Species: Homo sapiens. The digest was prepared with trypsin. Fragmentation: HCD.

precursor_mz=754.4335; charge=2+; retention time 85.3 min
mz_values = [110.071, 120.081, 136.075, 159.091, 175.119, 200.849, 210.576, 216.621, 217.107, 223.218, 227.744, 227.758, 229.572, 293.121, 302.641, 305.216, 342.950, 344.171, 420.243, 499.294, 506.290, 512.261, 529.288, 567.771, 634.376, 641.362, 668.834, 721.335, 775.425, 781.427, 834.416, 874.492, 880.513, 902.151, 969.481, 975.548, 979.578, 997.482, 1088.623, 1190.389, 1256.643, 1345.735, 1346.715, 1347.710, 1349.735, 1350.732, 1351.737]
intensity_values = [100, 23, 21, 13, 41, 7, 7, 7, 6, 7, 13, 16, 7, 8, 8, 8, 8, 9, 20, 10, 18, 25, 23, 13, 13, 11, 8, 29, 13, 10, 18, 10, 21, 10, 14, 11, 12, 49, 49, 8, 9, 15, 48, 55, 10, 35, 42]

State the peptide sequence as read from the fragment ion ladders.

Since the precursor at m/z 754.4335 has charge 2+, its neutral mass is 1506.852 Da.

Here is the y series, read from the C-terminus and starting from water plus a proton (19.018):
y1 175.119: +156.101 = R
y ion 529.288: +354.169 = a gap (residues unknown)
y ion 775.425: +246.137 = a gap that could be F + V
y ion 874.492: +99.067 = V
y ion 975.548: +101.056 = T
y ion 1088.623: +113.075 = L/I
Delta (MH+ - last y): 419.24 = D with the terminal +304.21

The b ladder begins at 1.007 (a proton) and is read from the N-terminus:
b1 420.243: +419.236 = D with the terminal +304.21
b3 634.376: +214.133 = a gap that could be L/I + T
b5 880.513: +246.137 = a gap that could be F + V
b6 979.578: +99.065 = V

From b 880.513, y 775.425 and the neutral mass: 147.07 = F

From these steps alone: (+304.21)-DLTVFV{354.169}R. Leu and Ile weigh the same, so both are written L.

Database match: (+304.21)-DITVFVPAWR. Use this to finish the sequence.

The gap of 354.169 is PAW, calculated 354.169.
Its calculated mass is 1506.852 Da, and the precursor gives 1506.852.

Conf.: high, 99%
Annotated peaks: y9 = 1088.623; y1 = 175.119; y4-NH3 = 512.261; Imm-F = 120.081; y4 = 529.288; b5 = 880.513; b1 = 420.243; y6 = 775.425; b3 = 634.376; Imm-W = 159.091; b6 = 979.578; y8 = 975.548; y7 = 874.492; y2-NH3 = 344.171; tag ion = 305.216